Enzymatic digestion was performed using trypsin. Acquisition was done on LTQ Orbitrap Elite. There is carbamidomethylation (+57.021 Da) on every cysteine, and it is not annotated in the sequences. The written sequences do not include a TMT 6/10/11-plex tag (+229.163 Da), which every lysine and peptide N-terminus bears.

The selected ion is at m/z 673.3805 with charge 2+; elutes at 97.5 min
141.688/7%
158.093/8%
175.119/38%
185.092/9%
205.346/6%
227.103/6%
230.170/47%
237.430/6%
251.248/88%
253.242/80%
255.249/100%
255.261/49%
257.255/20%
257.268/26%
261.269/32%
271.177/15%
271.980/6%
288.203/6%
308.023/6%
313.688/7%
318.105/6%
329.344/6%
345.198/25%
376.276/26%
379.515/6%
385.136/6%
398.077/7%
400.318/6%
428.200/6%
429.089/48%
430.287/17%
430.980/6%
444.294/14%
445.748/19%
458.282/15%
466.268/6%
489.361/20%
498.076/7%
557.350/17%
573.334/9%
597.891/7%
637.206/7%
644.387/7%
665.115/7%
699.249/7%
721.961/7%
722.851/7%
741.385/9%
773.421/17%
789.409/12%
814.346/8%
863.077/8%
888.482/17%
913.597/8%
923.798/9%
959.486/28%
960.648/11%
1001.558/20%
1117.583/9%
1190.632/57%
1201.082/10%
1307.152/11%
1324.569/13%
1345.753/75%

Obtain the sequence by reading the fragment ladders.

The precursor sits at m/z 673.3805 with charge 2+, so the neutral mass is 1344.746 Da.

In the y series, reading runs from the C-terminus and begins at water plus a proton (19.018):
y1 175.119: +156.101 = R
y2 288.203: +113.084 = L/I
y? 444.294: +156.091 = a gap (could be R, or G + V, in either order)
y? 573.334: +129.040 = E
y? 789.409: +216.075 = a gap (could be D + T, or E + S, in either order)
y? 888.482: +99.073 = V
y? 1001.558: +113.076 = L/I
The whole peptide (MH+) lies 344.20 above the last y ion, matching D with the terminal +229.16

b series read N-terminus first; origin at a proton (1.007):
b1 345.198: +344.191 = D with the terminal +229.16
b2 458.282: +113.084 = L/I
b3 557.350: +99.068 = V
b4 644.387: +87.037 = S
b5 773.421: +129.034 = E
b? 959.486: +186.065 = a gap (could be W, or A + D, or E + G, in either order)
From: last b ion; to: whole peptide (MH+ - H2O); difference: 368.26 = residues left unassigned

Across the two ladders, b 959.486 to the complement of y 444.294: 57.02 = G
Across the two ladders, b 959.486 to the complement of y 288.203: 99.07 = V

For the matched peptide, DIVSEEGVIR, the calculated mass is 1344.745 Da. The masses do not tell L from I, so that choice is not read from the ladders.

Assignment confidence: 0.99
Peak labels: 175.119: y1 +R, 288.203: y2 +I, 444.294: y4 +GV, 573.334: y5 +E, 789.409: y7 +SE, 888.482: y8 +V, 1001.558: y9 +I, 345.198: b1 +D, 458.282: b2 +I, 557.350: b3 +V, 644.387: b4 +S, 773.421: b5 +E, 959.486: b7 +EG, 158.093: y1-NH3, 271.177: y2-NH3, 430.287: a2, 1345.753: prec, 230.170: cleaved tag